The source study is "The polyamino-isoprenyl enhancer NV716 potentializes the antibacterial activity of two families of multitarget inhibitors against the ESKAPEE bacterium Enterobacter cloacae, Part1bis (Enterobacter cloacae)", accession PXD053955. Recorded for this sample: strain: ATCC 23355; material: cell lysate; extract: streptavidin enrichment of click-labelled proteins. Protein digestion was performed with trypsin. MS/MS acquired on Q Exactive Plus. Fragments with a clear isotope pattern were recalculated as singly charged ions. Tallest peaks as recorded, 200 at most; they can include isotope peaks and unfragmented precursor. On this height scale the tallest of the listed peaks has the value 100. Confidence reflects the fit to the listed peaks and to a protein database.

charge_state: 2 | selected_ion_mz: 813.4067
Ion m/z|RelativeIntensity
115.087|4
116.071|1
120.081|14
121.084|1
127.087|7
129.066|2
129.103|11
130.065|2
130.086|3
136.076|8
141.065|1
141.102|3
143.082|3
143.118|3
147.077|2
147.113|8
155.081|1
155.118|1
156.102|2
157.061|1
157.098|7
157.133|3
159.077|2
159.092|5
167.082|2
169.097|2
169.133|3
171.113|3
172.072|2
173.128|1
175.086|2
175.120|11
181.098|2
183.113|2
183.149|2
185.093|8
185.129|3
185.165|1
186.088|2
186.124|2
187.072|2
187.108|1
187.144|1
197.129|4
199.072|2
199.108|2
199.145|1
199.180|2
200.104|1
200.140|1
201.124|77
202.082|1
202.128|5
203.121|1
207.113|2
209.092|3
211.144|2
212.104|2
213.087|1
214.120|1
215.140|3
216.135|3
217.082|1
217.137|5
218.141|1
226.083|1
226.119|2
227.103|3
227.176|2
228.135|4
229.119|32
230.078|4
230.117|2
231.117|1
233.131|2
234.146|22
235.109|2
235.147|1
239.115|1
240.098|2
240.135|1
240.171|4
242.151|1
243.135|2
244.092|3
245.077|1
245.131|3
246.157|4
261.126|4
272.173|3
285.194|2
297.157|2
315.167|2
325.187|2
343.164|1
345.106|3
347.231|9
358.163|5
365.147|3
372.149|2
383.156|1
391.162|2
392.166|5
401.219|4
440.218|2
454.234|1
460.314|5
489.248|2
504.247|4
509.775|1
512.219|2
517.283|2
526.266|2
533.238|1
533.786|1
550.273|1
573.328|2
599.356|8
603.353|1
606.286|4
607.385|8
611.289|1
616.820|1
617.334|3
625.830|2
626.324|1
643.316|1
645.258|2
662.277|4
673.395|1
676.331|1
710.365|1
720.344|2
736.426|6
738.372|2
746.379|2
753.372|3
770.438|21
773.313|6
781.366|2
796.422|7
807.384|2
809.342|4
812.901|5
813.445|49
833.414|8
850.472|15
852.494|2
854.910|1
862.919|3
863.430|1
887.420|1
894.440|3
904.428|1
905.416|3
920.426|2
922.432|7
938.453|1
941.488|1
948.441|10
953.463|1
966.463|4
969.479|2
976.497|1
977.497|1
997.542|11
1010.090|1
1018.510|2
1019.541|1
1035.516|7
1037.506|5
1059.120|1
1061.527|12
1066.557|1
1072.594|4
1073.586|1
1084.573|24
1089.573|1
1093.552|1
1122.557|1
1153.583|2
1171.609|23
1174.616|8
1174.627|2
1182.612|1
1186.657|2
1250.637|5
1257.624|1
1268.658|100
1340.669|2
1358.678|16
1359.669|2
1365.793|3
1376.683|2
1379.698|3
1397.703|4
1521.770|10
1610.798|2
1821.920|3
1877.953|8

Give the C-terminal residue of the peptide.
That is lysine (K).

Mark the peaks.
y1 at 147.113 | y2 at 234.146 | y3 at 347.231 | y4 at 460.314 | y5 at 607.385 | y6 at 736.426 | y7 at 850.472 | y8 at 997.542 | y9 at 1084.573 | y10 at 1171.609 | y11 at 1268.658 | y12 at 1397.703 | b2 at 229.119 | b3 at 358.163 | y1-H2O at 129.103 | y1-NH3 at 130.086 | y2-H2O at 216.135 | y9-H2O at 1066.557 | y9-H2O^2 at 533.786 | y10-H2O at 1153.583 | y11-H2O at 1250.637 | y11-H2O^2 at 625.830 | y12-H2O at 1379.698 | a2 at 201.124 | int. PS-CO at 157.098 | int. PS-H2O at 167.082 | int. PS at 185.093 | int. EP-CO at 199.108 | int. LI-CO at 199.180 | int. SF-CO at 207.113 | int. EP-H2O at 209.092 | int. IE-CO at 215.140 | int. NE-H2O at 226.083 | int. EP at 227.103 | int. LI at 227.176 | int. SF at 235.109 | int. IE at 243.135 | int. NE at 244.092 | int. FNE at 391.162 | int. NEFL at 504.247 | int. PSSFN at 533.238 | int. PSSFNE at 662.277 | F immonium at 120.081 | F immonium+i at 121.084 | a2+i at 202.128 | y2+i at 235.147

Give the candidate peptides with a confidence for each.
DIEPSSFNEFLISK
Assignment confidence: almost certain
Also possible: none found

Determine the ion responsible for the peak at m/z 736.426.
The annotation at m/z 736.426 is y6, which stands for the last 6 residues (EFLISK), charge 1+.